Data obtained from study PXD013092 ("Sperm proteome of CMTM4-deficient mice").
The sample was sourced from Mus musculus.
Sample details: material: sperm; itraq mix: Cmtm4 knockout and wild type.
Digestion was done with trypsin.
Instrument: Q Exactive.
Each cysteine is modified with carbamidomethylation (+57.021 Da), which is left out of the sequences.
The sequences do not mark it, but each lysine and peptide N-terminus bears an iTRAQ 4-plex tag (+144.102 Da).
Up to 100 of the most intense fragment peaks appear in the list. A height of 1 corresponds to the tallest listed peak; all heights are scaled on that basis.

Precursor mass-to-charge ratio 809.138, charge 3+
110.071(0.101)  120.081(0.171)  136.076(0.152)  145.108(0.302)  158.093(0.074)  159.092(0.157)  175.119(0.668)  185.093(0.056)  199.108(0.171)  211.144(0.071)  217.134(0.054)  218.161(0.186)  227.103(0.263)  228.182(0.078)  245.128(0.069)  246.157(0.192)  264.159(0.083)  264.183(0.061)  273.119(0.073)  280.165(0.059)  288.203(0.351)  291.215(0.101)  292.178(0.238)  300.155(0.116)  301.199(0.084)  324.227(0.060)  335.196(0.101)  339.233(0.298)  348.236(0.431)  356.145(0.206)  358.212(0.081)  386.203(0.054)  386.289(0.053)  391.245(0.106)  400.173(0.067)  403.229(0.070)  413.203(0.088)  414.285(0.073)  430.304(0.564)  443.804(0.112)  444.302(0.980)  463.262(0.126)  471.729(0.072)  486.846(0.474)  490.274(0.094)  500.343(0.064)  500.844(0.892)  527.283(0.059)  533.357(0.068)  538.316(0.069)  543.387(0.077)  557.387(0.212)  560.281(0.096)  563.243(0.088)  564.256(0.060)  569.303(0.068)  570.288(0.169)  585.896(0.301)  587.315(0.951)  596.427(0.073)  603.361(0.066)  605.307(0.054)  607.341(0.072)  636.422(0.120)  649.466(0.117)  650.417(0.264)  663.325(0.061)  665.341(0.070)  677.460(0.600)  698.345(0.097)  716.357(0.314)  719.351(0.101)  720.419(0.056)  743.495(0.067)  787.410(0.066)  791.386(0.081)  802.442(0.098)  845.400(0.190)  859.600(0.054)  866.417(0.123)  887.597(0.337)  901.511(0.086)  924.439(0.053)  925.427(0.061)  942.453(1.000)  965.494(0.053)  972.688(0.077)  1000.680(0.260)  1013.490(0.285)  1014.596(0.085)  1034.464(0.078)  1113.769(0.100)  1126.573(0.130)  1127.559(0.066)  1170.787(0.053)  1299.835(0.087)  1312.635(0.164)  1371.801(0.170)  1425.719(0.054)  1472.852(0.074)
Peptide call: FLKPLLIGELAPEEPSLDR (99%)
Formula: C107[13C]6H185N25[15N]2O31
Intensity explained: 64%
Bond coverage: 14 of 18
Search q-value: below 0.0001
Protein match: Acyl-CoA 6-desaturase (Fads2, Q9Z0R9)
Organism: Mus musculus
Precursor neutral mass: 2424.392 Da
Order taken from the database: L2-K3, P4-L5, P15-S16, L17-D18
Identified fragments: 175.119 y1, 403.229 y3, 587.315 y5, 716.357 y6, 845.400 y7, 942.453 y8, 471.729 y8^2+, 1013.490 y9, 1126.573 y10, 1312.635 y12, 1425.719 y13, 292.178 b1, 677.460 b3, 339.233 b3^2+, 887.597 b5, 444.302 b5^2+, 1000.680 b6, 500.844 b6^2+, 1113.769 b7, 557.387 b7^2+, 1170.787 b8, 585.896 b8^2+, 1299.835 b9, 650.417 b9^2+, 158.093 y1-NH3, 273.119 y2-NH3, 386.203 y3-NH3, 569.303 y5-H2O, 570.288 y5-NH3, 698.345 y6-H2O, 924.439 y8-H2O, 925.427 y8-NH3, 264.183 a1, 649.466 a3, 859.600 a5, 972.688 a6, 185.093 PS internal, 199.108 PE-CO internal, 211.144 PL internal, 227.103 PE internal, 300.155 IGE internal, 324.227 PLL internal, 356.145 PEE internal, 386.289 LK internal, 413.203 PSLD internal, 596.427 LKPL internal, 120.081 F immonium, 145.108 tag ion